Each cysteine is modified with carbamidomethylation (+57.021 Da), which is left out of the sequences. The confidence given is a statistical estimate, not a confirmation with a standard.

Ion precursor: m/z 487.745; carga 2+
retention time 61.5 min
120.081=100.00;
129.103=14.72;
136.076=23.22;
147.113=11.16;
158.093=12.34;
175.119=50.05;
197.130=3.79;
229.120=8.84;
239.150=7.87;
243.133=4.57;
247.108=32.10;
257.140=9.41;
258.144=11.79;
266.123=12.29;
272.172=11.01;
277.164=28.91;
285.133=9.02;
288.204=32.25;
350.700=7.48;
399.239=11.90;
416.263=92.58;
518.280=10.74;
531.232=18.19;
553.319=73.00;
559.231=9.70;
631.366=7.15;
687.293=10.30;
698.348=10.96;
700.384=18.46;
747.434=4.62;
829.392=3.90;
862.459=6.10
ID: (pyro)-QYFHQLR
Estimated probability: 0.99
PTMs: cyclisation to pyroglutamate on the N-terminus; Molecular formula: C46H63N13O11; Theoretical neutral mass: 973.4770 Da; Cleavages seen: 5 of 6; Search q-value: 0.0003; Source protein: Leucine-rich PPR motif-containing protein, mitochondrial (Lrpprc, Q5SGE0); Position in protein: 605-611; Species: Rattus norvegicus; Neutral mass: 973.475 Da; Residues whose order the peaks leave open: Q1-Y2
Identified fragments: 120.081 (immonium F); 136.076 (immonium Y); 158.093 (y1-NH3); 175.119 (y1); 247.108 (a2); 257.140 (FH-CO internal); 266.123 (HQ internal); 277.164 (y4++); 285.133 (FH internal); 288.204 (y2); 350.700 (y5++); 399.239 (y3-NH3); 416.263 (y3); 553.319 (y4); 559.231 (b4); 687.293 (b5); 700.384 (y5)
Probably co-isolated: VRPSEEMIELEK [z=3] - 147.113 (y1); 518.280 (y4); 631.366 (y5); 698.348 (b6); 829.392 (b7)

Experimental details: Sample species: Rattus norvegicus. Recorded for this sample: material: neonatal cardiomyocyte and sympathetic neuron co-culture cells; treatment: co-culture with sympathetic stellate neurons. The peptides come from proteins digested with trypsin. The instrument used was Q Exactive.